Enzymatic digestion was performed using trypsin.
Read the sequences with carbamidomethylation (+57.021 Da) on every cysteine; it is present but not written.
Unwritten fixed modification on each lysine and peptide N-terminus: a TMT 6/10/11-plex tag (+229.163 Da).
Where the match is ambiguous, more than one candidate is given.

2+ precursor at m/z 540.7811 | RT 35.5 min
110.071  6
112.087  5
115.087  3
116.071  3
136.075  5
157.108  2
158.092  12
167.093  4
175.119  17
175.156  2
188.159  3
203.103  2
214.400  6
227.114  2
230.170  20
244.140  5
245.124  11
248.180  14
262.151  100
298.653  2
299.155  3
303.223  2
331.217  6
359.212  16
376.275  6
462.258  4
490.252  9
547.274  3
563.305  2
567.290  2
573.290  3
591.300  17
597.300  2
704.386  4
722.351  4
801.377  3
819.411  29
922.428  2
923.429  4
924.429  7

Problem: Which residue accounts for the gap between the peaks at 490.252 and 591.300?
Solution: The match is threonine (T): gap 101.048, residue mass 101.048.

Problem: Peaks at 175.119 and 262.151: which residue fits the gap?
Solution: A gap of 87.032 fits serine (S), residue mass 87.032.

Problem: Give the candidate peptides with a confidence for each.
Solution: EMTLDSR
P(correct): 99%
Not ruled out: none

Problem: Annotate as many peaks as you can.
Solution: imm R-NH3 112.087, y1-H2O 157.108, y1-NH3 158.092, y1 175.119, tag ion 230.170, y2-H2O 244.140, y2-NH3 245.124, y2 262.151, a1 331.217, b1 359.212, a2 462.258, b2 490.252, a3 563.305, b3-H2O 573.290, b3 591.300, b4 704.386, y6 722.351, b5 819.411